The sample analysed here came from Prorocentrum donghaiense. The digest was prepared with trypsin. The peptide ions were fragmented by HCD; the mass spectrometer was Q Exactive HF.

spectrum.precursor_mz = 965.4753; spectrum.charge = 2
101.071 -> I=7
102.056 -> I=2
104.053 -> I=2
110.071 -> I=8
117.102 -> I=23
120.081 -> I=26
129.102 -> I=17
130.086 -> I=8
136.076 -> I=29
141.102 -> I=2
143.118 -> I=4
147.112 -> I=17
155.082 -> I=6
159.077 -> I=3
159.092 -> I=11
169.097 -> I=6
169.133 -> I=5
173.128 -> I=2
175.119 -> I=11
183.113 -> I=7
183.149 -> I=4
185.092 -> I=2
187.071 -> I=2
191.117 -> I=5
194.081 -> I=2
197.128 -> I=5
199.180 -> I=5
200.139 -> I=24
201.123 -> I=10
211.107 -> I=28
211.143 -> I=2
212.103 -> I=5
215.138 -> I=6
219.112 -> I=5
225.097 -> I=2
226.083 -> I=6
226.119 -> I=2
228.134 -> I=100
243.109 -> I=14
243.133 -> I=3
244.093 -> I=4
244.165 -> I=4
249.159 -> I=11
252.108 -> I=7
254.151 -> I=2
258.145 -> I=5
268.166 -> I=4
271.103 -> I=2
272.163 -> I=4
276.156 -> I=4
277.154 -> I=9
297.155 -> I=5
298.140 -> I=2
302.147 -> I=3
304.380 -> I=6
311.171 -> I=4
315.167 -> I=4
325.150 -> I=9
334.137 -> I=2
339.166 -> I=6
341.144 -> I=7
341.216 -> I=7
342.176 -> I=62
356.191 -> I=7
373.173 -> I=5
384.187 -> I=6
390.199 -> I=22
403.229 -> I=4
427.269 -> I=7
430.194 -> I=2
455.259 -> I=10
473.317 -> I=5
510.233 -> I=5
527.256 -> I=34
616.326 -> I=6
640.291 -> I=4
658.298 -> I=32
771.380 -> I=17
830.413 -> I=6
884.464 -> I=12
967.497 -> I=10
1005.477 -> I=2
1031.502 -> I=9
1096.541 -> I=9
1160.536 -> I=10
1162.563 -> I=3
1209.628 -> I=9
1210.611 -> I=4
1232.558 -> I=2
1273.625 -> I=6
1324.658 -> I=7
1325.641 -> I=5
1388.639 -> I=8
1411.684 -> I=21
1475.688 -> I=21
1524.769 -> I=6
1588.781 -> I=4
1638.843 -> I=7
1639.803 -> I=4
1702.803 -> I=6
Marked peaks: 228.134 = b(2)+; 342.176 = b(3)+; 527.256 = y(4)+; 658.298 = y(5)+; 211.107 = b(2)-NH3+; 200.139 = a(2)+; 390.199 = y(3)+; 1411.684 = y(12)-CH4SO+; 1475.688 = y(12)+; 771.380 = y(6)+; 129.102 = y(1)-H2O+; 147.112 = y(1)+; 243.109 = int(QN); 884.464 = y(7)+; 967.497 = y(8)-CH4SO+; 1160.536 = y(9)+; 201.123 = int(LS); 455.259 = b(4)+; 1031.502 = y(8)+; 325.150 = b(3)-NH3+; 1096.541 = y(9)-CH4SO+; 1209.628 = y(10)-CH4SO+; 130.086 = y(1)-NH3+; 1388.639 = y(11)+; 110.071 = imm H; 101.071 = imm Q; 356.191 = int(QNL); 252.108 = int(HN); 183.113 = int(LS-H2O); 1324.658 = y(11)-CH4SO+; 1273.625 = y(10)+; 1702.803 = y(14)+; 1524.769 = y(13)-CH4SO+; 215.138 = int(LE-CO); 226.083 = int(NE-H2O); 258.145 = y(2)-H2O+; 297.155 = int(NLS-H2O); 373.173 = y(3)-NH3+; 510.233 = y(4)-NH3+; 276.156 = y(2)+; 1588.781 = y(13)+; 244.093 = int(NE); 640.291 = b(6)-NH3+; 315.167 = int(NLS); 243.133 = int(LE); 430.194 = int(NLSD); 104.053 = imm M; 173.128 = int(LS-CO); 102.056 = imm E
Best match: VQNLSDLEM(+15.99)LLMHNEK, almost certain
Mods: oxidation on M9
Chemical formula: C81H136N22O28S2
Calculated mass: 1928.9336 Da
Mass error: +1.3 ppm
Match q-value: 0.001
Stretches of unproven order: V1-Q2